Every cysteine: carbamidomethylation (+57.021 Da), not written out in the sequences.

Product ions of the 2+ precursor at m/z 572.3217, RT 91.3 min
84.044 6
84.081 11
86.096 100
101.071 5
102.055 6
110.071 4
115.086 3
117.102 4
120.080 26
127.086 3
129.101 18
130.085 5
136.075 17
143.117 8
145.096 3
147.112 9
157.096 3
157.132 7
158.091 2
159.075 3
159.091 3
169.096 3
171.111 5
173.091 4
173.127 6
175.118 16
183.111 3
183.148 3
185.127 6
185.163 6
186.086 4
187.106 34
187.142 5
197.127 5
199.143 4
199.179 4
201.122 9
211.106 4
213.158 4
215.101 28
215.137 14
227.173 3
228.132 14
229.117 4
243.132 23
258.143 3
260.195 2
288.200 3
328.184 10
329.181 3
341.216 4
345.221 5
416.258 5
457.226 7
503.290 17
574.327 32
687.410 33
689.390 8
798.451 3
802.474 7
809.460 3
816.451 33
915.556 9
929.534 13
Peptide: DVIELASAGIR
Confidence: very high
Alternatives: none found
Modified residues: none; Elemental formula: C49H86N14O17; Calculated mass: 1142.6295 Da; Error: -0.6 ppm; Explained intensity: 65%; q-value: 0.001; Precursor neutral mass: 1142.629 Da
Labelled peaks: Imm-E-H2O (84.04); Imm-L/I (86.10); Imm-E (102.06); internal GI-CO (143.12); internal LA-CO (157.13); y1-NH3 (158.09); internal AS (159.08); internal GI (171.11); y1 (175.12); internal LA (185.13); internal VI-CO (185.16); a2 (187.11); internal VI (213.16); b2 (215.10); internal IE-CO (215.14); internal IE (243.13); y2 (288.20); b3 (328.18); internal SAGI (329.18); y3 (345.22); y4 (416.26); b4 (457.23); y5 (503.29); y6 (574.33); y7 (687.41); y8 (816.45); y9 (929.53)

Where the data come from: Peptides were produced with trypsin as the protease. The fragmentation method was HCD, and the measurements were made on Q Exactive Plus.